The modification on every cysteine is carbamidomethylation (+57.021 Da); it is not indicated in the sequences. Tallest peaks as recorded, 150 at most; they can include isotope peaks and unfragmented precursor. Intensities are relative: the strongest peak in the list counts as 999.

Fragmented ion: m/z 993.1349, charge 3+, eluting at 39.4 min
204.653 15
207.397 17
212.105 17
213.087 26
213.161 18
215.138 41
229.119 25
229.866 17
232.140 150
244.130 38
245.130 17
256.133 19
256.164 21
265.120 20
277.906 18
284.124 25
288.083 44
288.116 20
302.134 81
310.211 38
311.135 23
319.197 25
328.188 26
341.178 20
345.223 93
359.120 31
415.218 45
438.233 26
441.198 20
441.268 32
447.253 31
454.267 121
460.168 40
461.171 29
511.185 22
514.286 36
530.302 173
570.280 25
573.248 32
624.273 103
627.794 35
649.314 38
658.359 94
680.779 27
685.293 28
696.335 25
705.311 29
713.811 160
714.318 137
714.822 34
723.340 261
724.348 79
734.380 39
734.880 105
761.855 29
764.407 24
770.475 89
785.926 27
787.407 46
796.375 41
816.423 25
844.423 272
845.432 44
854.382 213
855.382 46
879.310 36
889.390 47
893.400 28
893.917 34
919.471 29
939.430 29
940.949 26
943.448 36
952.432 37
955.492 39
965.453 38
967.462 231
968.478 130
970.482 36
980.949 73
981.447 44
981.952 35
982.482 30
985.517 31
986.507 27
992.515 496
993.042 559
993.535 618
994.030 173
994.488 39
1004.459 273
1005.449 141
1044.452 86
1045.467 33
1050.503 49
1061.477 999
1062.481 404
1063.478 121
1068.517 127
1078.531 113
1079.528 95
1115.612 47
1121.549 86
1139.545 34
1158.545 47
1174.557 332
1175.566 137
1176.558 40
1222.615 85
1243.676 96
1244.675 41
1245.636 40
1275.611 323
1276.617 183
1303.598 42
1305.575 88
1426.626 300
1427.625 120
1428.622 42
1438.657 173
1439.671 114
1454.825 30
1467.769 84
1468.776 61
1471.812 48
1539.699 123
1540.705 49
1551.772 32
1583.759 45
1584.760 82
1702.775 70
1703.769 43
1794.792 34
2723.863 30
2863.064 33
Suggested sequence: SGNDHLVMLTADGDLYTLGCGEQGQLGR
Chance of being right: 0.99
Other candidates: none in contention
Elemental formula: C123H197N37O45S2
Backbone bonds with an ion: 20 of 27
Protein match: Regulator of chromosome condensation (RCC1, P18754)
Protein positions: 179-206
Residues the ladder does not order: S1-H5, G13-D14, G24-Q25, G27-R28
Fragment matches: 232.140: y(2); 345.223: y(3); 530.302: y(5); 658.359: y(6); 787.407: y(7); 844.423: y(8); 1004.459: y(9); 1061.477: y(10); 1174.557: y(11); 1275.611: y(12); 1438.657: y(13); 1551.772: y(14); 511.185: b(5); 624.273: b(6); 723.340: b(7); 854.382: b(8); 967.462: b(9); 1068.517: b(10); 1139.545: b(11); 570.280: b(11)^2+; 627.794: b(12)^2+; 1426.626: b(14); 713.811: b(14)^2+; 1539.699: b(15); 1702.775: b(16); 1044.452: y(10)-NH3; 1050.503: b(10)-H2O; 1121.549: b(11)-H2O; 705.311: b(14)-NH3^2+; 761.855: b(15)-NH3^2+; 893.400: b(17)-H2O^2+; 213.161: LV internal; 215.138: LT internal; 229.119: DL internal; 245.130: ML internal; 265.120: YT internal; 288.083: DGD internal; 288.116: TAD internal; 359.120: ADGD internal; 714.318: b(14)^2+ isotope; 714.822: b(14)^2+ 2nd isotope; 724.348: b(7) isotope; 845.432: y(8) isotope; 855.382: b(8) isotope; 1062.481: y(10) isotope; 1063.478: y(10) 2nd isotope; 1175.566: y(11) isotope; 1276.617: y(12) isotope; 1427.625: b(14) isotope; 1428.622: b(14) 2nd isotope; 1439.671: y(13) isotope; 1540.705: b(15) isotope; 1703.769: b(16) isotope

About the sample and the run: The sample was taken from Homo sapiens. Experimental condition: run type: fraction series; strain: Hep3B; material: cells; health: hepatocellular carcinoma; method: Q Exactive, data-dependent LC-MS/MS; fraction: fraction 6. These are HCD spectra.